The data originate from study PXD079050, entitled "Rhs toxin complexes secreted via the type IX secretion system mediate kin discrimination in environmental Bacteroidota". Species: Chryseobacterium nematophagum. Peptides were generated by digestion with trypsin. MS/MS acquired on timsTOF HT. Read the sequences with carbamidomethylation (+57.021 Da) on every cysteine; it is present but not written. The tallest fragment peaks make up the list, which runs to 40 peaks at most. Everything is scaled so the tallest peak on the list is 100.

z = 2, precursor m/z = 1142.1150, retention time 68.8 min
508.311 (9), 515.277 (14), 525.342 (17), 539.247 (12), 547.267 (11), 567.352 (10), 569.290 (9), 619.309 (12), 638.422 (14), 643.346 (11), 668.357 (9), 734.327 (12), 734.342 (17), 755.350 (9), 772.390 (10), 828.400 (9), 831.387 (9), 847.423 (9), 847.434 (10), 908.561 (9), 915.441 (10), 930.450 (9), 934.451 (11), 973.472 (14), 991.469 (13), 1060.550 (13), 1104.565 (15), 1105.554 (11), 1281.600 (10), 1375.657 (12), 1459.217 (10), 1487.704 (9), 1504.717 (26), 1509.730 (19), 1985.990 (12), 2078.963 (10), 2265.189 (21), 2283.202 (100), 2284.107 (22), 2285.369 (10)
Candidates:
1. ALIINLGGGVVTDMGGFVASTYK [90%]
PTMs: none
Formula: C103H167N25O31S
Theoretical neutral mass: 2282.1981 Da
Share of listed intensity explained: 33%
Protein match: 3-dehydroquinate synthase (aroB, A0A3M7LDQ9)
Taxon: Chryseobacterium nematophagum
Neutral mass: 2282.215 Da
Stretches of unproven order: A1-I3, I4-N5, G7-V10, V11-F17, A19-K23
Peak annotations:
508.311 9 b5-NH3
515.277 14 unassigned
525.342 17 b5
539.247 12 unassigned
547.267 11 unassigned
567.352 10 unassigned
569.290 9 y5
619.309 12 unassigned
638.422 14 b6
643.346 11 unassigned
668.357 9 y6
734.327 12 unassigned
734.342 17 unassigned
755.350 9 unassigned
772.390 10 unassigned
828.400 9 unassigned
831.387 9 unassigned
847.423 9 unassigned
847.434 10 unassigned
908.561 9 b10
915.441 10 unassigned
930.450 9 unassigned
934.451 11 unassigned
973.472 14 unassigned
991.469 13 unassigned
1060.550 13 unassigned
1104.565 15 unassigned
1105.554 11 unassigned
1281.600 10 unassigned
1375.657 12 y13
1459.217 10 unassigned
1487.704 9 unassigned
1504.717 26 unassigned
1509.730 19 unassigned
1985.990 12 y20
2078.963 10 unassigned
2265.189 21 unassigned
2283.202 100 p
2284.107 22 unassigned
2285.369 10 unassigned